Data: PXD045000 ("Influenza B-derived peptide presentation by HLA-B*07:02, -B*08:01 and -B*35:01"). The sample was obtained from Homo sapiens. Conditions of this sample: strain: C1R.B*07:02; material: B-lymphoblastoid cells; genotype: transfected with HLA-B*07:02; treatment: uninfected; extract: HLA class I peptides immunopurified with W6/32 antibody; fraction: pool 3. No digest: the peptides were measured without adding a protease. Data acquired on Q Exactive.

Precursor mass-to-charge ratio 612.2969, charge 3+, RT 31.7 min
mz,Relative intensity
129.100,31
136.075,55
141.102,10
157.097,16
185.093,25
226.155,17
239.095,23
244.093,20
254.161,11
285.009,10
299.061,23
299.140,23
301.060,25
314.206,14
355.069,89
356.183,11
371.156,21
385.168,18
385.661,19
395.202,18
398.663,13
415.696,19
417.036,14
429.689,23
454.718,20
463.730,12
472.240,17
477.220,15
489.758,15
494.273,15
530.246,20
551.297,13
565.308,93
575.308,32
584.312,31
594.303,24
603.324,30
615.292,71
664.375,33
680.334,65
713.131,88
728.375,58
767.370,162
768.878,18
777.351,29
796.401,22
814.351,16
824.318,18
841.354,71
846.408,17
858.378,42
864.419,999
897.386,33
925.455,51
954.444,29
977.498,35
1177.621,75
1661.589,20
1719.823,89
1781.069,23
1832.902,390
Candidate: QDPKM[+15.9949]NGALPSDAVGYR
Match confidence: confident, 99%
Mods: oxidation on M5; Elemental formula: C77H123N23O27S; Intensity explained: 56%; Cleavages seen: 8 of 16; Protein: Sodium-coupled neutral amino acid transporter 5 (SLC38A5, Q8WUX1); Residues the ladder does not order: Q1-D2, P3-A8, G15-R17
Peak identities:
864.419,y8+
767.370,y7+
565.308,y5+
841.354,b8-NH3+
615.292,int(PKM[+15.9949]NGA)
680.334,y6+
136.075,Y immonium
858.378,b8+
977.498,y9+
954.444,b9-NH3+
185.093,int(PS)
429.689,b8++
796.401,y15++
371.156,int(PSDA)
244.093,b2+
385.661,b7-NH3++
385.168,b7-H2O++
395.202,y3+
226.155,int(PK)
846.408,y8-H2O+
157.097,int(VG)
477.220,b9-H2O++
494.273,y4+